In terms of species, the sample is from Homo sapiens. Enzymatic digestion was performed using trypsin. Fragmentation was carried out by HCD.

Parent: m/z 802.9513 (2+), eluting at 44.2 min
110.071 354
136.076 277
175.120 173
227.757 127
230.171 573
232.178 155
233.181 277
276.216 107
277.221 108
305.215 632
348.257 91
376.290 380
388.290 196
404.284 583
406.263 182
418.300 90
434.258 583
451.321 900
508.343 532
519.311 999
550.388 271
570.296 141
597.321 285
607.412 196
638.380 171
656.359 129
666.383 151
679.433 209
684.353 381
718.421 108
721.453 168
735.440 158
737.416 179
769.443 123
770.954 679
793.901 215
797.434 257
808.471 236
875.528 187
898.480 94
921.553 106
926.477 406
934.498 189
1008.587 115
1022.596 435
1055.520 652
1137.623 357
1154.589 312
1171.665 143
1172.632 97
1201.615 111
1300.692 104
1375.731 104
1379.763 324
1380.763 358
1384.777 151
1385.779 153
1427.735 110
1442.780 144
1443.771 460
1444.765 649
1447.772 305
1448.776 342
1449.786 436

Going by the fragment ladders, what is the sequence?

Taking the precursor at m/z 802.9513 with its charge of 2+, we get a neutral mass of 1603.888 Da.

We read the y series from the C-terminus, starting from water plus a proton (19.018):
y1 451.321: +432.303 = K(+304.21)
y2 550.388: +99.067 = V
y3 679.433: +129.045 = E
y4 808.471: +129.038 = E
y5 921.553: +113.082 = L/I
y6 1008.587: +87.034 = S
y7 1171.665: +163.078 = Y
Last y -> MH+ (whole peptide): 433.23 = E with the terminal +304.21

b series, reading in from the N-terminus, initial value a proton (1.007):
b1 434.258: +433.251 = E with the terminal +304.21
b2 597.321: +163.063 = Y
b3 684.353: +87.032 = S
b4 797.434: +113.081 = L/I
b5 926.477: +129.043 = E
b6 1055.520: +129.043 = E
b7 1154.589: +99.069 = V
Going from the last b ion to the whole peptide (MH+ minus water): 432.30 = K(+304.21)

Record: peptide [TMTpro]-EYSLEEVK[TMTpro], matched; mass 1603.895 Da, calculated. The masses do not tell L from I, so that choice is not read from the ladders.

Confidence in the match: fairly confident
Identified fragments: immonium Y 136.08; intact tag 305.22; a1 406.26; b1 434.26; y1 451.32; y2 550.39; b2 597.32; a3 656.36; y3 679.43; b3 684.35; a4 769.44; b4 797.43; y4 808.47; a5 898.48; y5 921.55; b5 926.48; y6 1008.59; b6 1055.52; b7 1154.59; y7 1171.67